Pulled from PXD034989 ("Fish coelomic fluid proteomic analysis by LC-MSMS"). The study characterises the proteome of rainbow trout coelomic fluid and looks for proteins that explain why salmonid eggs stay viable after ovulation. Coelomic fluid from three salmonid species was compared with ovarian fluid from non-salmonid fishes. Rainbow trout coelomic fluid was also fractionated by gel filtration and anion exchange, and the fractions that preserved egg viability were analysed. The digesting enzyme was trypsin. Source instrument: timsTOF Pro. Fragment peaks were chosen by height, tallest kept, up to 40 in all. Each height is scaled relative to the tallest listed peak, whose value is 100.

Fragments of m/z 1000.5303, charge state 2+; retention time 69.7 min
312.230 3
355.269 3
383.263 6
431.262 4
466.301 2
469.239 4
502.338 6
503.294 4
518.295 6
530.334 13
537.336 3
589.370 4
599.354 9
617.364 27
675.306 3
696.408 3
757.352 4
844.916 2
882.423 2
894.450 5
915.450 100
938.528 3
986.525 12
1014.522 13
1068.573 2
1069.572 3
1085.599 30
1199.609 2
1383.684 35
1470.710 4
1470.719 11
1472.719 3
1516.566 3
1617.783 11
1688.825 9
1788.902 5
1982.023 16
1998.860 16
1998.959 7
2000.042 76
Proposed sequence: VLVAFSPSNAVPGEENTLR (prob. 99%)
Modifications: none; Molecular formula: C88H142N24O29; Calculated monoisotopic mass: 1999.0375 Da; Precursor error: +4.3 ppm; Backbone bonds with an ion: 9 of 18; Precursor neutral mass: 1999.046 Da; Order not shown by the fragments: V1-L2, P7-S8, N9-A10, P12-E15, N16-R19
Peak labels: 503.29 [y4]; 915.45 [y8]; 1014.52 [y9]; 1199.61 [y11]; 1383.68 [y13]; 1470.72 [y14]; 1617.78 [y15]; 1688.83 [y16]; 844.92 [y16²⁺]; 894.45 [y17²⁺]; 312.23 [b3]; 383.26 [b4]; 530.33 [b5]; 617.36 [b6]; 986.53 [b10]; 1085.60 [b11]; 599.35 [b6-H2O]; 696.41 [b7-H2O]; 1068.57 [b11-NH3]; 355.27 [a4]; 502.34 [a5]; 589.37 [a6]; 2000.04 [p]; 431.26 [internal LVAF]; 469.24 [internal PSNAV]